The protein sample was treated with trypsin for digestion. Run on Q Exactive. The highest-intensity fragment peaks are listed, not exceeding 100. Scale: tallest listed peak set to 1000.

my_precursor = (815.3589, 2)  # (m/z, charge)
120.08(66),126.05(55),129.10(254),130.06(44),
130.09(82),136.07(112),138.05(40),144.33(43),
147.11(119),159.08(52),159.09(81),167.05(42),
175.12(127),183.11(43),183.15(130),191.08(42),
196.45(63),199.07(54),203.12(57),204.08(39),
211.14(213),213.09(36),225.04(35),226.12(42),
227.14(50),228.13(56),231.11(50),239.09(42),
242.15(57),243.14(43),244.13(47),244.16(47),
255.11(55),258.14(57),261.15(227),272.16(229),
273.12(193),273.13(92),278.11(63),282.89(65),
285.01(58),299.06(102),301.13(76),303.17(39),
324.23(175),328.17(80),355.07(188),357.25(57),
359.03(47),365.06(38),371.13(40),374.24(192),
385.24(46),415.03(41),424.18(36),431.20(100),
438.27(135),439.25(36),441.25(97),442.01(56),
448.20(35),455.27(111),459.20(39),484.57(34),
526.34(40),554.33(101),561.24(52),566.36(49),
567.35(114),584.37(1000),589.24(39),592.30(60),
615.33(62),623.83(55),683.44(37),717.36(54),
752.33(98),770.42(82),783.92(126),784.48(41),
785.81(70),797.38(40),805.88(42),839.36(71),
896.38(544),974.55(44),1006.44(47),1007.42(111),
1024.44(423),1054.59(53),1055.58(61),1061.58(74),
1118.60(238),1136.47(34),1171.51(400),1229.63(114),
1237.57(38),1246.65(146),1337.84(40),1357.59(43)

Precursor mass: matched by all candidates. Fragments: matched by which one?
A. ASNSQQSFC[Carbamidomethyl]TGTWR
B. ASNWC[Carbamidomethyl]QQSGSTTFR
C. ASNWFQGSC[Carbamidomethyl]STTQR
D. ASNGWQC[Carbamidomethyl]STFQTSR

Final answer: C, ASNWFQGSC[Carbamidomethyl]STTQR. The number of matched b and y ions is 4 for A, 6 for B, 12 for C and 4 for D.

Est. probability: 99%
Fragment ions: 120.08 is imm. F | 159.08 is b2 | 159.09 is imm. W | 175.12 is y1 | 255.11 is b3-H2O | 273.12 is b3 | 303.17 is y2 | 431.20 is a4 | 448.20 is int NWF | 459.20 is b4 | 589.24 is b5-NH3 | 592.30 is y5 | 752.33 is y6 | 839.36 is y7 | 896.38 is y8 | 1006.44 is y9-H2O | 1007.42 is y9-NH3 | 1024.44 is y9 | 1171.51 is y10 | 1357.59 is y11